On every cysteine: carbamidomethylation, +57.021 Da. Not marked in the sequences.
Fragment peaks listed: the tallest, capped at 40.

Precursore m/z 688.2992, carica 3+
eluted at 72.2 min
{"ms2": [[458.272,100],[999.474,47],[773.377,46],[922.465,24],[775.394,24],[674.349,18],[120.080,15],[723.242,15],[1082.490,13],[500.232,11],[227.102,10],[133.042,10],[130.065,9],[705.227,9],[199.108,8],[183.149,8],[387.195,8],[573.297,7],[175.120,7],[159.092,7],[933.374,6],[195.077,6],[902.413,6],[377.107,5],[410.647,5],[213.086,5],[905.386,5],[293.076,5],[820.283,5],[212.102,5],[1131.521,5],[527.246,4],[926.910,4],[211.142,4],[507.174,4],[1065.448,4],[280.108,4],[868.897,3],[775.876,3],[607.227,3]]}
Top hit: CSVCSEPIMPEPGRDETV (confidence 90%)
Mods: only the fixed ones | Monoisotopic mass: 2061.8806 Da | Cleavages seen: 7 of 17 | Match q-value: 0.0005 | Protein match: Zyxin (ZYX, Q15942) | Cleavage: one end was not made by the enzyme | Order taken from the database: C1-C4, S5-E6, P12-V18
Matched peaks:
m/z 133.04: a1
m/z 387.20: y7^2+
m/z 500.23: y9^2+
m/z 507.17: b4
m/z 705.23: b6-H2O
m/z 723.24: b6
m/z 773.38: y7
m/z 820.28: b7
m/z 902.41: y8
m/z 905.39: a8
m/z 933.37: b8
m/z 999.47: y9

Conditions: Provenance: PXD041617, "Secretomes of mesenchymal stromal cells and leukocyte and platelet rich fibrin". The biological material was derived from Homo sapiens. Conditions of this sample: material: L-PRF conditioned medium; extract: conditioned medium, 3 kDa ultrafiltration. Enzyme: trypsin. Recorded with HCD fragmentation (instrument: LTQ Orbitrap Elite).